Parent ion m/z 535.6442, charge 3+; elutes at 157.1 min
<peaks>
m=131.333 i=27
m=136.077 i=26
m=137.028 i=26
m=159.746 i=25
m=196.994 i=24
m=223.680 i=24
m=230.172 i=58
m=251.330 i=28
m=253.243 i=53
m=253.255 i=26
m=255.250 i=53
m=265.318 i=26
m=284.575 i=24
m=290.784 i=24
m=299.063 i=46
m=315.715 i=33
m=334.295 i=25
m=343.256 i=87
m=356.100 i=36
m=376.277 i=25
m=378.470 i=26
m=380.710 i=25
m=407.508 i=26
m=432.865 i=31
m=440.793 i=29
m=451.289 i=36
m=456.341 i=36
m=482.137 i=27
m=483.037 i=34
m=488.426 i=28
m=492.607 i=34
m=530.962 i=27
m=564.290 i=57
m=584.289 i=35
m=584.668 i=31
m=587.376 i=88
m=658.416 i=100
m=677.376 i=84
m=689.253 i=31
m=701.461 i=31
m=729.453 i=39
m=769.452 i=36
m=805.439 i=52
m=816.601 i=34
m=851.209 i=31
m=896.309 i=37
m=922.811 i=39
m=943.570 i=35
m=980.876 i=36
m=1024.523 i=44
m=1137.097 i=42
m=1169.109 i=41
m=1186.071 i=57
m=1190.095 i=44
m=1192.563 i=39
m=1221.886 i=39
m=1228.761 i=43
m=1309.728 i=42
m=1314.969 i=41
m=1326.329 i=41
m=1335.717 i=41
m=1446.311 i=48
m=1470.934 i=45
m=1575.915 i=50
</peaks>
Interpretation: (tmt)-LPFAAAQIGNAFR
Confidence: high, 99%
Runners-up: none
Matched intensity: 24%
Bonds covered: 7 of 12
Source protein: Glycine--tRNA ligase (MGAL_10B063688, A0A8B6D126)
Taxon: Mytilus galloprovincialis
Peak assignments: 658.416: b4; 587.376: b3; 343.256: b1; 677.376: y6; 230.172: whole tag; 564.290: y5; 805.439: y7; 729.453: b5; 701.461: a5

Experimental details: The sample was prepared from Mytilus galloprovincialis. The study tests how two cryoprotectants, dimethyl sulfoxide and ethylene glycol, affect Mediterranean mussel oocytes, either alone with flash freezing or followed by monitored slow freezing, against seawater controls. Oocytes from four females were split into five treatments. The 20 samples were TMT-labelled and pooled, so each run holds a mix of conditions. Sample details: material: oocytes; multiplexed conditions: seawater control, DMSO 1.5 M, ethylene glycol 1.5 M, each cryoprotectant with flash freezing or monitored slow freezing; fraction: 8. Digestion enzyme: trypsin. The instrument in this experiment was LTQ Orbitrap Elite.